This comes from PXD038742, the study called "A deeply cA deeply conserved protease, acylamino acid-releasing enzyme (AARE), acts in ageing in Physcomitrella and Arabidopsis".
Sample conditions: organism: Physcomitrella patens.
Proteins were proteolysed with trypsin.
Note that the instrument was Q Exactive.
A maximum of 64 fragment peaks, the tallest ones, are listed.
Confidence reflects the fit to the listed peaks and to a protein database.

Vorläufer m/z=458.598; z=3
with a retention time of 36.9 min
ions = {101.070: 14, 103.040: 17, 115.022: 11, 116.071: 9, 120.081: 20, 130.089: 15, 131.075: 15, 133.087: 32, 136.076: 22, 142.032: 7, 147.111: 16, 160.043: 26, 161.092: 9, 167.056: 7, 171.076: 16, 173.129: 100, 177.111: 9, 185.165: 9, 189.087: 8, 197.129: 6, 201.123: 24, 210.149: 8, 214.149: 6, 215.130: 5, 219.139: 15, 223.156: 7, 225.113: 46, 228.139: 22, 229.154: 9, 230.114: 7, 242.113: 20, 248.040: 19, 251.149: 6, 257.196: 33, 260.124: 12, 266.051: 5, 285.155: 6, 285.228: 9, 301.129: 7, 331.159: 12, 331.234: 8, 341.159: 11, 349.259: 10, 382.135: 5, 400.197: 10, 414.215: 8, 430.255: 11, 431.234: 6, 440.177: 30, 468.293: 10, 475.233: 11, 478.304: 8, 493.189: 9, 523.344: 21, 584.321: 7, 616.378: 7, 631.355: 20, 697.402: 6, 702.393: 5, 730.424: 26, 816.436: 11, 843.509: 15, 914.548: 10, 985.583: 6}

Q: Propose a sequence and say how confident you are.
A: TVTSAAIVYHLAK
Probability: 99%

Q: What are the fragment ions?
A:
136.076  imm Y
147.111  y1
173.129  a2
201.123  b2
230.114  int. SAA
242.113  int. TSA-H2O
260.124  int. TSA
331.159  int. TSAA
331.234  y3
400.197  int. VYH
414.215  int. YHL
468.293  y4
631.355  y5
730.424  y6
843.509  y7
914.548  y8
985.583  y9

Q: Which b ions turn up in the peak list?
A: b2.

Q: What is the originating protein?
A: Uncharacterized protein (LOC112273254, A0A2K1IVG6, Physcomitrium patens), residues 563 to 575 (shared; other genes: 1).

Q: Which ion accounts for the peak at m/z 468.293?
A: m/z: 468.293 | Ion: y4 | Description: the last 4 residues (HLAK), charge 1+

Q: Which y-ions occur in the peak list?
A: y1, y3, y4, y5, y6, y7, y8 and y9.